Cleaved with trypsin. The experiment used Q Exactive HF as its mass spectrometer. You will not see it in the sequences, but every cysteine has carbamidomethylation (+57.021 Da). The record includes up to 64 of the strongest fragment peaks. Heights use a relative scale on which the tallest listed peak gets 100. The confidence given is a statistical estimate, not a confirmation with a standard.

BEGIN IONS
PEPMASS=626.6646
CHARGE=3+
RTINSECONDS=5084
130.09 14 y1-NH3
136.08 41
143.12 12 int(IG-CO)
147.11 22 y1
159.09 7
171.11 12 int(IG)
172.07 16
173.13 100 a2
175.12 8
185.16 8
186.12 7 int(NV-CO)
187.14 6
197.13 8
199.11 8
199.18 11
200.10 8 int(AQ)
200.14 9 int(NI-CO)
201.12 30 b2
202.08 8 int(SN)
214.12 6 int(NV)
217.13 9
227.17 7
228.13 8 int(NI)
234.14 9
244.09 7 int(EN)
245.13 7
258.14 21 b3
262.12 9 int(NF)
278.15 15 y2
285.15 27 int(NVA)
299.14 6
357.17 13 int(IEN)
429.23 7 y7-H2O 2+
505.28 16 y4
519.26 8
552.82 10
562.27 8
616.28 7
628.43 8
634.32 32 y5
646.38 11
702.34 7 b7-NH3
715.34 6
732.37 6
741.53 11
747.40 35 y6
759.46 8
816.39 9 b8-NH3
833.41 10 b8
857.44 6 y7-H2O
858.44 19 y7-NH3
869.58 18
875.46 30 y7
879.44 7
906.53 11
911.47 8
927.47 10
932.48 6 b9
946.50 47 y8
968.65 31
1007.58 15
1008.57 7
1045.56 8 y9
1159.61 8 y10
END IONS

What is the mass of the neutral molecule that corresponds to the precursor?
1876.972 Da, where the mass equals 3 times (m/z − 1.00728).

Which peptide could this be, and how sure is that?
SIGLSNFNVAQIENIMK
Posterior probability: 99%

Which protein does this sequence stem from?
NADP-dependent oxidoreductase domain-containing protein (100116032, A0A7M7G397), residues 184 to 200.

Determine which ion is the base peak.
Identity of m/z 173.13: a2 - the first 2 residues (SI), charge 1+, minus CO.

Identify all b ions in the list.
b2, b3, b8 and b9.